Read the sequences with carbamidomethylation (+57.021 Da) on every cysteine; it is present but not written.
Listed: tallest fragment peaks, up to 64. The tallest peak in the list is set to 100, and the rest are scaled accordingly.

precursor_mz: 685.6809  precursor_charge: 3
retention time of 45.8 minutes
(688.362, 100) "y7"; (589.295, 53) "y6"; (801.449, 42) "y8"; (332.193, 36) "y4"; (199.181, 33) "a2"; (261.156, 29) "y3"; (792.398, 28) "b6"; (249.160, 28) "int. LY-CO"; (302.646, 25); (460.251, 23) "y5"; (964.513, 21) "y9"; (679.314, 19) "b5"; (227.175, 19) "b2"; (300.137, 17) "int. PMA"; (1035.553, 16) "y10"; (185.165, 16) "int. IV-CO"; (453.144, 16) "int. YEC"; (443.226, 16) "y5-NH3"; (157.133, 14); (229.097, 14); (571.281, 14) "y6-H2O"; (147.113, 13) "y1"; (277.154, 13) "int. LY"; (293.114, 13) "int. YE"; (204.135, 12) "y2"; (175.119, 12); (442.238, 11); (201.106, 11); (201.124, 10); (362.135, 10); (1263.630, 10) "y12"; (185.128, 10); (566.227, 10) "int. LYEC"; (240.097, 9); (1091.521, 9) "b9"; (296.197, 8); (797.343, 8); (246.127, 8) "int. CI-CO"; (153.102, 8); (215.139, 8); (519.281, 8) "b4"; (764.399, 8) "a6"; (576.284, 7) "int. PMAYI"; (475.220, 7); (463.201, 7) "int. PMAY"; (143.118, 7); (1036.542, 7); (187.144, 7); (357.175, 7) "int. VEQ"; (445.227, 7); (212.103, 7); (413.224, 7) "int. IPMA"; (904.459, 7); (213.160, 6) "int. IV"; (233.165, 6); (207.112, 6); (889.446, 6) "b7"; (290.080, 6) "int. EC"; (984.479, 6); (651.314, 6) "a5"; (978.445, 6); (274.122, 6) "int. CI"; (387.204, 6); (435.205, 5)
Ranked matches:
- LLYECIPMAYIVEQAGGK: 99%
Precursor error: -0.4 ppm
Intensity explained: 74%
Cleavages seen: 15 of 17
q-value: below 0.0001
Neutral mass: 2054.021 Da
Order not shown by the fragments: Y3-E4

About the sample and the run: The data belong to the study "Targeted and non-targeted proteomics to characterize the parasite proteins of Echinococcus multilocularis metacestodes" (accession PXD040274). Organism(s): Echinococcus multilocularis. Sample conditions: material: metacestode vesicle tissue; method: nanoLC C18, Q Exactive, data-dependent label-free. Proteins were proteolysed with trypsin. Tandem mass spectra were obtained by HCD.